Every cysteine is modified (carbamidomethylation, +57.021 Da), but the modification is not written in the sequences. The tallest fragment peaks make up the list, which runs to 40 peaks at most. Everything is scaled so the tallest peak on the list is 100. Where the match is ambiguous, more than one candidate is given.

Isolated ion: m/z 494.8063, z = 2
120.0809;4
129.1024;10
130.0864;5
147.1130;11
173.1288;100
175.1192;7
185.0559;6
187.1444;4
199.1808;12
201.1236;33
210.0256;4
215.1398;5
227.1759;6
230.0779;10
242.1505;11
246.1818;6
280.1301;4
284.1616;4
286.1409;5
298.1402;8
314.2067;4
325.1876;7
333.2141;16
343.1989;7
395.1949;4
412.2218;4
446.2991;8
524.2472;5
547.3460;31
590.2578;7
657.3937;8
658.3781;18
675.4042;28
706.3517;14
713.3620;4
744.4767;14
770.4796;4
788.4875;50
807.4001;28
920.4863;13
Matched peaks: 147.1130 = y1; 246.1818 = y2; 333.2141 = y3; 446.2991 = y4; 547.3460 = y5; 675.4042 = y6; 788.4875 = y7; 201.1236 = b2; 314.2067 = b3; 129.1024 = y1-H2O; 130.0864 = y1-NH3; 215.1398 = y4-NH3++; 657.3937 = y6-H2O; 658.3781 = y6-NH3; 770.4796 = y7-H2O; 173.1288 = a2; 199.1808 = internal-LL-CO; 227.1759 = internal-LL; 242.1505 = internal-LQ; 325.1876 = internal-LQT-H2O; 343.1989 = internal-LQT
Assignment: SLLQTLSVK
How sure: very high, 99%
PTMs: none
Chemical formula: C44H81N11O14
Mass error: +1.6 ppm
Explained intensity: 72%
Bonds covered: 7 of 8
Species: Mus musculus
Cleavage: one end was not made by the enzyme
Residues whose order the peaks leave open: S1-L2

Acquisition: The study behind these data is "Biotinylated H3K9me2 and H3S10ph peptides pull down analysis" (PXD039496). Sampled organism(s): Mus musculus. The sample: strain: EGFP-SSC cell line; material: spermatogonial stem cell lysate; treatment: H3K9me2 peptide bait; time: 48 h differentiation co-culture; extract: biotin-streptavidin peptide pull-down, on-bead digest. The digestion used trypsin. Run on Orbitrap Fusion Lumos. Processing: isotope clusters collapsed and converted to charge 1; other peaks left as measured.